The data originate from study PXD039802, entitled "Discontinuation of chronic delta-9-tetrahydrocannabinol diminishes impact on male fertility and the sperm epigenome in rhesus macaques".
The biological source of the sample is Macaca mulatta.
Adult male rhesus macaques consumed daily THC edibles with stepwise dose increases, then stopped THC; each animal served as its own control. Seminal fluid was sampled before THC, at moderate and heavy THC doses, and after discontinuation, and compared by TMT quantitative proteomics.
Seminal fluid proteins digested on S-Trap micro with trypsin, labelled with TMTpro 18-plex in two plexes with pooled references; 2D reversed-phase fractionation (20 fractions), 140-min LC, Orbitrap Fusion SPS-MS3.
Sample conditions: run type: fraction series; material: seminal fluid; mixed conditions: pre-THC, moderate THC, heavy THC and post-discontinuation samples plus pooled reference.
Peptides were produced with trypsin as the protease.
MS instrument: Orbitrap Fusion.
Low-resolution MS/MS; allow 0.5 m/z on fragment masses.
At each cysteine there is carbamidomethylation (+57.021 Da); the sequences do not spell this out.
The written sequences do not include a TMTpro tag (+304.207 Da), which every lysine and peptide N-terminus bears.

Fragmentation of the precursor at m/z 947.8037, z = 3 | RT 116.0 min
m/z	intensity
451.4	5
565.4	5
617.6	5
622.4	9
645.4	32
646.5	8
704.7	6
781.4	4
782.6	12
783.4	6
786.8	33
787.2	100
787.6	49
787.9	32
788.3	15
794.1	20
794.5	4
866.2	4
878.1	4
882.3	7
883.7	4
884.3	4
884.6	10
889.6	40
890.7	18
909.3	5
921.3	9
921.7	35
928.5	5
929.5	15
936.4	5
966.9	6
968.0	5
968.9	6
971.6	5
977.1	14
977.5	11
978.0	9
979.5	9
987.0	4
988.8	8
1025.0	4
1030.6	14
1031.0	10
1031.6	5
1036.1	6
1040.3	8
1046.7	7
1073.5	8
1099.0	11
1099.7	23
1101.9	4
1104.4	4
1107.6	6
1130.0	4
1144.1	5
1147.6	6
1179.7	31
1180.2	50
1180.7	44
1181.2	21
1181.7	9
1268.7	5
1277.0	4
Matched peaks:
- 451.4: y1
- 565.4: y2
- 622.4: y3
- 782.6: y4
- 929.5: y5
- 928.5: y12++
- 977.1: y13++
- 1099.0: y15++
- 645.4: b3
- 889.6: b5
- 1030.6: b14++
- 646.5: b3 M+1
- 783.4: y4 M+1
- 890.7: b5 M+1
Shortlist:
  LNIPFPCNFDDFQFCGNK: good
Chemical formula: C117[13C]14H191N27[15N]4O35S2
Intensity explained: 22%
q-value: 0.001
Taxon: Macaca mulatta
Peptide ends: one end was not made by the enzyme